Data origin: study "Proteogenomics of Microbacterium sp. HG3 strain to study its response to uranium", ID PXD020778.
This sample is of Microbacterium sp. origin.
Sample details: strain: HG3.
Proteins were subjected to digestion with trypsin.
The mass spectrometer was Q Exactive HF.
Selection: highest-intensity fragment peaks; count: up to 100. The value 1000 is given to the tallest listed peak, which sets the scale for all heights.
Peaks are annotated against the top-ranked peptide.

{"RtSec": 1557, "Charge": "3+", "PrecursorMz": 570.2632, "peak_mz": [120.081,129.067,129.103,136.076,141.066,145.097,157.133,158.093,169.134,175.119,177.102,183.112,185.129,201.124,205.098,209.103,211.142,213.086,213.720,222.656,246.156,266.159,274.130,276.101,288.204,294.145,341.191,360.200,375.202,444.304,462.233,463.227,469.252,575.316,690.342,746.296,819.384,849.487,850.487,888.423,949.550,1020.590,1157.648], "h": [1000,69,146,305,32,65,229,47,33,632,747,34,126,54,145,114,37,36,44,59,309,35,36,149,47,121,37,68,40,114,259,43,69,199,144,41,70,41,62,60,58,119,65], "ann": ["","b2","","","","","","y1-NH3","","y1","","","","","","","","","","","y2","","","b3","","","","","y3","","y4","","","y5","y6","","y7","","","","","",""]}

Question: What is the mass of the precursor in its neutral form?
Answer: Mass (neutral) 1707.768 Da, computed as (m/z − 1.00728) × 3.

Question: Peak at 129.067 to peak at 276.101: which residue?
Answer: Observed 147.034, residue mass 147.035, matched to methionine (M) with oxidation.

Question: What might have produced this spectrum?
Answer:
1. AGM[+15.9949]LDRETEDLSEAR [almost certain, 99%]

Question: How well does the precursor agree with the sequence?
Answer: The deviation from the calculated m/z of 570.2651 is -3.3 ppm.

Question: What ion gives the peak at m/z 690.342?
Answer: The peak at m/z 690.342 is y6: the last 6 residues (DLSEAR), charge 1+.

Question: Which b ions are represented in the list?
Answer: b2 and b3.

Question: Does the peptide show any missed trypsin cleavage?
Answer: Yes; the enzyme missed 1, after R6.